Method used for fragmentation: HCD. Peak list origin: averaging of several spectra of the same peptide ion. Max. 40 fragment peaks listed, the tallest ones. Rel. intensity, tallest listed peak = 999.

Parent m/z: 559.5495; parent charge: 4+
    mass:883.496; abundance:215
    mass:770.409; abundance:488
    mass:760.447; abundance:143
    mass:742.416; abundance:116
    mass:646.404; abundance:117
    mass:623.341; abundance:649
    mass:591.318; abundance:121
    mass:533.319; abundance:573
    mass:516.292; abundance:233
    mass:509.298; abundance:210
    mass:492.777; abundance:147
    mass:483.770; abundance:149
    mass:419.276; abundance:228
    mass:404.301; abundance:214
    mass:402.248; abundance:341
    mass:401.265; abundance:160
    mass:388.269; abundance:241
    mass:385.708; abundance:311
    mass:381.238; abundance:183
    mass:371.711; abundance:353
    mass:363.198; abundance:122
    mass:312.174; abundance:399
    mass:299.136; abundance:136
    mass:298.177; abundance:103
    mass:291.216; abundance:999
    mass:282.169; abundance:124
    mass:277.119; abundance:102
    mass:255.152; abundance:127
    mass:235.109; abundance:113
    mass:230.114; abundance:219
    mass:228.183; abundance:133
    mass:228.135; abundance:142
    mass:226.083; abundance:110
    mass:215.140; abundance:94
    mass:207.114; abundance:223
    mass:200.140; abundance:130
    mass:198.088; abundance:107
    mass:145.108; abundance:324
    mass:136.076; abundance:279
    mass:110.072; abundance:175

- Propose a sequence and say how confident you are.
  (+144.10)-HVQNFLTQSFENLNQK(+144.10) [0.99]

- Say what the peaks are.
  291.216 y1, 623.341 b4, 533.319 y3, 770.409 b5, 312.174 b4²⁺, 402.248 y2-NH3, 145.108 cleaved tag, 385.708 b5²⁺, 516.292 y3-NH3, 419.276 y2, 207.114 int(SF-CO), 230.114 int(TQ), 883.496 b6, 509.298 b3, 381.238 b2, 110.072 imm(H), 401.265 y2-H2O, 483.770 b7-H2O²⁺, 492.777 b7²⁺, 760.447 y5, 228.135 int(VQ), 200.140 int(VQ-CO), 255.152 b3²⁺, 282.169 b1, 591.318 b9-H2O²⁺, 646.404 y4, 742.416 a5, 235.109 int(SF), 277.119 int(FE), 215.140 int(LT)